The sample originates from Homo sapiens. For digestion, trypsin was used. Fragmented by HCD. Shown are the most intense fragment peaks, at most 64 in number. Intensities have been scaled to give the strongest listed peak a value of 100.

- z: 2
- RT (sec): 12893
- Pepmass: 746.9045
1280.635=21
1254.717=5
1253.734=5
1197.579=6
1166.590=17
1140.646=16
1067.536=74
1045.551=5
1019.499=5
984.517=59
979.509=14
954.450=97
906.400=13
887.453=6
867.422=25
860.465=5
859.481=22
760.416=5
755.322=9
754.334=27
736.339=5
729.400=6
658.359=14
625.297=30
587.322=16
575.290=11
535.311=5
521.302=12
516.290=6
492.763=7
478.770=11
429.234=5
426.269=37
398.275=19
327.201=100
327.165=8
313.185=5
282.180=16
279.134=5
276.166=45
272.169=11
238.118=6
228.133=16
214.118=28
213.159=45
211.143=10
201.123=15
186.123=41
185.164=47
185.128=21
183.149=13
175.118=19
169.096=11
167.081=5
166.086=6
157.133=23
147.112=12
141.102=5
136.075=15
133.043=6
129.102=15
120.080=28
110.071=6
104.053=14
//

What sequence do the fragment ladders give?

Precursor neutral mass is 1491.794 Da (m/z 746.9045, charge state 2+).

y series, C-terminal residue first, counted from water plus a proton (19.018):
y1 175.118: +156.100 = R
y2 276.166: +101.048 = T
y 625.297: +349.131 = a gap consistent with W + Y
y 754.334: +129.037 = E
y 867.422: +113.088 = L/I
y 954.450: +87.028 = S
y 1067.536: +113.086 = L/I
y 1166.590: +99.054 = V
y 1280.635: +114.045 = N
Step from the final y ion to the whole peptide (MH+): 212.17 = a gap consistent with L/I + V

b ladder, starting at 1.007 for a proton, read from the N-terminus:
b2 213.159: +212.152 = a gap consistent with L/I + V
b3 327.201: +114.042 = N
b4 426.269: +99.068 = V

That gives <212.152>NVLSLE<349.131>TR; these steps do not settle the rest. L stands for leucine or isoleucine, which have the same mass.

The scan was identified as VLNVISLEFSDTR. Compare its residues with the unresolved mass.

212.152 Da is VL, whose residues add up to 212.152.
349.131 Da is FSD, whose residues add up to 349.127.
Peptide mass: 1491.793 Da (calculated).

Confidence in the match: 0.99
Ions assigned: b3+ at 327.201, y8+ at 954.450, y9+ at 1067.536, a2+ at 185.164, y2+ at 276.166, b2+ at 213.159, internal-NV-CO at 186.123, b4+ at 426.269, y5+ at 625.297, internal-NV at 214.118, immonium F at 120.080, y6+ at 754.334, y7+ at 867.422, y11+ at 1280.635, y1+ at 175.118, a4+ at 398.275, y10+ at 1166.590, internal-LN at 228.133, internal-IS at 201.123, y10-NH3++ at 575.290